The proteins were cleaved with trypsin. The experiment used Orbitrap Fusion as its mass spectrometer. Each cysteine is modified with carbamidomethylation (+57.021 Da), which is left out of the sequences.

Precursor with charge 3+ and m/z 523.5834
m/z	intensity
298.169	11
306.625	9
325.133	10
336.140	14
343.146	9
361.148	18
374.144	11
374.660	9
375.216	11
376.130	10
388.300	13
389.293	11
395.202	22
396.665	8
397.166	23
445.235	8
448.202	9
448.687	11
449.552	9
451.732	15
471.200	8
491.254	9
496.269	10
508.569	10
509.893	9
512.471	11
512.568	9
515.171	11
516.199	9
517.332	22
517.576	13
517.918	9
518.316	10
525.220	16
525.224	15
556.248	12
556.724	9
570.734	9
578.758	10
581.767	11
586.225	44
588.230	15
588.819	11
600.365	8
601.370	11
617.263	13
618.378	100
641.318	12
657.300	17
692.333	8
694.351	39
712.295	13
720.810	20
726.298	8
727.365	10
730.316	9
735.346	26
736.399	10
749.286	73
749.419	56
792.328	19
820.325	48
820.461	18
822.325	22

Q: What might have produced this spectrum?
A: GEHFDYAMTELKK - very strong, 99%

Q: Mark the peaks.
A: y6++ 375.216 | b4 471.200 | y4 517.332 | precursor-H2O+++ 517.576 | precursor-NH3+++ 517.918 | b5 586.225 | y5-H2O 600.365 | y5 618.378 | b6 749.286 | y6 749.419 | a7 792.328 | b7 820.325 | y7 820.461

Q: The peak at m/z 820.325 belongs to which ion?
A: m/z 820.325 corresponds to b7, i.e. the first 7 residues (GEHFDYA), charge 1+.

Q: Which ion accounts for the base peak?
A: At m/z 618.378 the ion is y5, which denotes the last 5 residues (TELKK), charge 1+.

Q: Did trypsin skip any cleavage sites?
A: 1 skipped, after K12.